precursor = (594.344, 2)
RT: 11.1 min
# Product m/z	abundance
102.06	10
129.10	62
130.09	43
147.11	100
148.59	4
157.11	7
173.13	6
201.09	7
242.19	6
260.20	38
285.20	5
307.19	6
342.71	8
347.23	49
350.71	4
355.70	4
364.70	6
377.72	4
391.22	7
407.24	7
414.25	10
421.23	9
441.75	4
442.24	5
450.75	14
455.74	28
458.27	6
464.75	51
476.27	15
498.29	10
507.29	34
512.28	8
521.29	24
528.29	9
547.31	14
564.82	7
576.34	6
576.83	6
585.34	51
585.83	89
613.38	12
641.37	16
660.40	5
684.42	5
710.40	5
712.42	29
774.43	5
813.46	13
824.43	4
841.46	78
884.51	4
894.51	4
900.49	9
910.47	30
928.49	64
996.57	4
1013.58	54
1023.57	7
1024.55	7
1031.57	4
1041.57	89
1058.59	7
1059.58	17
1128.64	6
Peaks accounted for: 147.11 [y(1) +K], 260.20 [y(2) +L], 347.23 [y(3) +S], 476.27 [y(4) +E], 547.31 [y(5) +A], 660.40 [y(6) +I], 774.43 [y(7) +N], 1031.57 [y(9) +KE], 285.20 [b(2) +RK], 414.25 [b(3) +E], 528.29 [b(4) +N], 641.37 [b(5) +I], 712.42 [b(6) +A], 841.46 [b(7) +E], 421.23 [b(7)(2+)], 928.49 [b(8) +S], 464.75 [b(8)(2+)], 1041.57 [b(9) +L], 521.29 [b(9)(2+)], 129.10 [y(1)-H2O], 130.09 [y(1)-NH3], 242.19 [y(2)-H2O], 458.27 [y(4)-H2O], 1013.58 [y(9)-H2O], 507.29 [y(9)-H2O(2+)], 824.43 [b(7)-NH3], 910.47 [b(8)-H2O], 455.74 [b(8)-H2O(2+)], 1023.57 [b(9)-H2O], 1024.55 [b(9)-NH3], 512.28 [b(9)-H2O(2+)], 613.38 [a(5)], 684.42 [a(6)], 813.46 [a(7)], 900.49 [a(8)], 585.34 [prec-H2O(2+)], 585.83 [prec-NH3(2+)], 201.09 [internal AE], 102.06 [E immonium]
Candidate peptides:
1) RKENIAESLK [0.99]
Modified residues: none | Molecular formula: C50H90N16O17 | Monoisotopic mass: 1186.6670 Da | Explained intensity: 87% | Backbone bonds with an ion: 9 of 9 | Measured neutral mass: 1186.673 Da | Residues the ladder does not order: none

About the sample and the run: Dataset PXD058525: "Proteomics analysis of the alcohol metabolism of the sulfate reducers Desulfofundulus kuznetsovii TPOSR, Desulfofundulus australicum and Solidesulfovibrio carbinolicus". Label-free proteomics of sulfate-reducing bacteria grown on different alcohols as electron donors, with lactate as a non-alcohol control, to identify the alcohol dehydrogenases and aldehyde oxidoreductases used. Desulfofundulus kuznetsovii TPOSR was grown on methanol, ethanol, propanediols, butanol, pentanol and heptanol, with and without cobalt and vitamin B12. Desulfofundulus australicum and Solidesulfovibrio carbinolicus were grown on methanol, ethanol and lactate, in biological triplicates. Experimental condition: material: cells; genotype: wild type; treatment: electron donor: methanol; dose: 20 mM; medium: sulfate basal medium with cobalt and vitamin B12; time: mid-exponential phase. Proteolytic enzyme: trypsin. Spectra were recorded on Orbitrap Exploris 480 using HCD fragmentation.